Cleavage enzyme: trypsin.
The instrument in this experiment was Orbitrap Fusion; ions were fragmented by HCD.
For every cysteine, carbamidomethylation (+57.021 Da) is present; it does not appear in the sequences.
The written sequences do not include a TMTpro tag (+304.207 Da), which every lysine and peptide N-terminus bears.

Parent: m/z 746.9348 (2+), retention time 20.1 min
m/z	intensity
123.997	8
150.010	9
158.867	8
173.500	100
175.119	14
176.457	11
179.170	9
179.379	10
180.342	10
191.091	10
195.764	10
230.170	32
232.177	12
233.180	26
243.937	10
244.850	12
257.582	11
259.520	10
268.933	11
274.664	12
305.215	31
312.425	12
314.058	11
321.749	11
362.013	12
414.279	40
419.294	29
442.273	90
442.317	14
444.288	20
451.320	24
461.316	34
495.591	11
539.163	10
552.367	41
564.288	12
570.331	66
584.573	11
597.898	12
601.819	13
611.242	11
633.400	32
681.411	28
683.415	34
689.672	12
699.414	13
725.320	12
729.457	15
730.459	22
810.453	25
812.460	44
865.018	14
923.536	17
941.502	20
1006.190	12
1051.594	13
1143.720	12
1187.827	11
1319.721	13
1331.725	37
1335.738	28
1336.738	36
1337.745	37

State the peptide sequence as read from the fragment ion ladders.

The precursor is at m/z 746.9348, its charge is 2+, and its neutral mass is 1491.855 Da.

y series, C-terminal residue first, counted from water plus a proton (19.018):
y1 451.320: +432.302 = K(+304.21)
y2 552.367: +101.047 = T
y3 681.411: +129.044 = E
y4 810.453: +129.042 = E
y5 923.536: +113.083 = L/I
y6 1051.594: +128.058 = Q
From the final y ion to the full peptide (MH+): 441.27 = H with the terminal +304.21

Take a proton (1.007) as the start and read the b series from the N-terminus:
b1 442.273: +441.266 = H with the terminal +304.21
b2 570.331: +128.058 = Q
b3 683.415: +113.084 = L/I
b4 812.460: +129.045 = E
b5 941.502: +129.042 = E
How far from the last b ion to MH+ minus water? 533.35 = maybe K(+304.21) + T; order not shown

The matched peptide is HQLEETK, calculated mass 1491.854 Da. Telling L from I takes more than these masses.

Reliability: confident
Fragment annotation: 442.273 b1; 570.331 b2; 812.460 b4; 552.367 y2; 414.279 a1; 683.415 b3; 305.215 cleaved tag; 681.411 y3; 810.453 y4; 451.320 y1; 941.502 b5; 923.536 y5; 1051.594 y6